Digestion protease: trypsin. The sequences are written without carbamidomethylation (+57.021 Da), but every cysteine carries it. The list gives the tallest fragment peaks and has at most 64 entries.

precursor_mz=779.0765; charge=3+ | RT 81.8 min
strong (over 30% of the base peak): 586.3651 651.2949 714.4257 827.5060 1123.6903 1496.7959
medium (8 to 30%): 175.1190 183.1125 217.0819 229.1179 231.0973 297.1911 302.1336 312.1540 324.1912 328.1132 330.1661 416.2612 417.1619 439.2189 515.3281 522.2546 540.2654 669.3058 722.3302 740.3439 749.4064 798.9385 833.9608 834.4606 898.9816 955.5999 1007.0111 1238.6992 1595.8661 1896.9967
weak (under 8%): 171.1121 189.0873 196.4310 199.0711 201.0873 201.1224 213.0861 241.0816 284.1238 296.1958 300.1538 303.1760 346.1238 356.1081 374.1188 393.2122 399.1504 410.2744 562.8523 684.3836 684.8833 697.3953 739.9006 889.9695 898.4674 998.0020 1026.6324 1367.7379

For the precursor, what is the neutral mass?
First m/z − 1.00728, then × 3: 2334.208 Da.

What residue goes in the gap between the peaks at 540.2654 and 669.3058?
A gap of 129.0404 fits glutamate (E), residue mass 129.0426.

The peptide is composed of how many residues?
The peptide is 21 residues long.

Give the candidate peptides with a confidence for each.
1. [-17.0265]-QVLDTEAVEEDPAKLQAVLQR (almost certain, 99%)

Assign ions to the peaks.
int AV: 171.1121
y_1: 175.1190
a_2: 183.1125
int DT-CO: 189.0873
int DT-H2O: 199.0711
int EA: 201.0873
int LD-CO: 201.1224
int DP: 213.0861
int DT: 217.0819
int LD: 229.1179
int TE: 231.0973
int DPA: 284.1238
a_3: 296.1958
int PAK: 297.1911
int EAV: 300.1538
int TEA: 302.1336
y_2: 303.1760
int LDT-H2O: 312.1540
b_3: 324.1912
int DTE-H2O: 328.1132
int LDT: 330.1661
int DTE: 346.1238
int EED-H2O: 356.1081
int EED: 374.1188
int PAKL: 410.2744
y_3: 416.2612
int DTEA: 417.1619
b_4: 439.2189
y_4: 515.3281
b_5-H2O: 522.2546
b_5: 540.2654
y_5: 586.3651
b_6-H2O: 651.2949
b_6: 669.3058
y_12^2: 684.3836
y_6-NH3: 697.3953
y_6: 714.4257
b_7-H2O: 722.3302
y_13-H2O^2: 739.9006
b_7: 740.3439
y_7: 827.5060
y_15^2: 833.9608
y_16-NH3^2: 889.9695
y_16^2: 898.4674
y_8: 955.5999
y_18-NH3^2: 998.0020
y_9: 1026.6324
y_10: 1123.6903
y_13: 1496.7959
y_14: 1595.8661
y_17: 1896.9967

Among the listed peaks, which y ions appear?
y1, y2, y3, y4, y5, y6, y7, y8, y9, y10, y12, y13, y14, y15, y16 and y17.